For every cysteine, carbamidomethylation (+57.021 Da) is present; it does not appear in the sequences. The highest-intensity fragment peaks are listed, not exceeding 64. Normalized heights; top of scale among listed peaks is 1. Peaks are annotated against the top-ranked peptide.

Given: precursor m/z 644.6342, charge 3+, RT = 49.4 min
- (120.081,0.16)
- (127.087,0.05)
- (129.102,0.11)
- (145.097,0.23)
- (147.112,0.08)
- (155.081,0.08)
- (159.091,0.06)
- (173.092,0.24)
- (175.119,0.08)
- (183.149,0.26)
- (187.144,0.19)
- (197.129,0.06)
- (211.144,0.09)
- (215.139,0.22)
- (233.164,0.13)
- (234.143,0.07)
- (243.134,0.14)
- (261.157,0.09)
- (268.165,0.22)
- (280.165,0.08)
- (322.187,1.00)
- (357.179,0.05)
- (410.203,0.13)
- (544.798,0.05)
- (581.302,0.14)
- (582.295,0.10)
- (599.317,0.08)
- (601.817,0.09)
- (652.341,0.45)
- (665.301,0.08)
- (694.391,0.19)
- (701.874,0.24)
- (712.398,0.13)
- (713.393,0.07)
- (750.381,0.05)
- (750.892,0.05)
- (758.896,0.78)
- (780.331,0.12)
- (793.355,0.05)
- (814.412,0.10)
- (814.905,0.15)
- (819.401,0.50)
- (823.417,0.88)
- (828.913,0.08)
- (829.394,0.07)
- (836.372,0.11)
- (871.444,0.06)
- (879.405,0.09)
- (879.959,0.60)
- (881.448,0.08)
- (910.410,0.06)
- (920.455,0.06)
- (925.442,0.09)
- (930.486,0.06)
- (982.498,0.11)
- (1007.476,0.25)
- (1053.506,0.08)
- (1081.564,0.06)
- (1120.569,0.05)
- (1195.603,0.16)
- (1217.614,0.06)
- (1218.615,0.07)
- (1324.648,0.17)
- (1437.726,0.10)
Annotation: 147.11: y1, 234.14: y2, 665.30: y5, 780.33: y6, 879.41: y7, 1007.48: y8, 836.37: y13^2, 261.16: b2, 925.44: b7, 1053.51: b8, 129.10: y1-H2O, 233.16: a2, 120.08: immonium F, 159.09: immonium W
Best candidate: LFYRDTEQVDNWMSK - fairly high
Monoisotopic mass: 1930.8883 Da; Bonds covered: 7 of 14; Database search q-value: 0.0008; Precursor neutral mass: 1930.881 Da; Order not shown by the fragments: L1-F2, Y3-E7, N11-M13

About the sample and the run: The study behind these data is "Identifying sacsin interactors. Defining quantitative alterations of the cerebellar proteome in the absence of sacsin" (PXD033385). Organisms in this study: Homo sapiens and Mus musculus. Conditions of this sample: strain: C57BL/6; material: cerebellum; genotype: Sacs knockout; extract: whole tissue lysate (8 M urea); method: Orbitrap Exploris 480. Proteolytic enzyme: trypsin. Fragmented using HCD.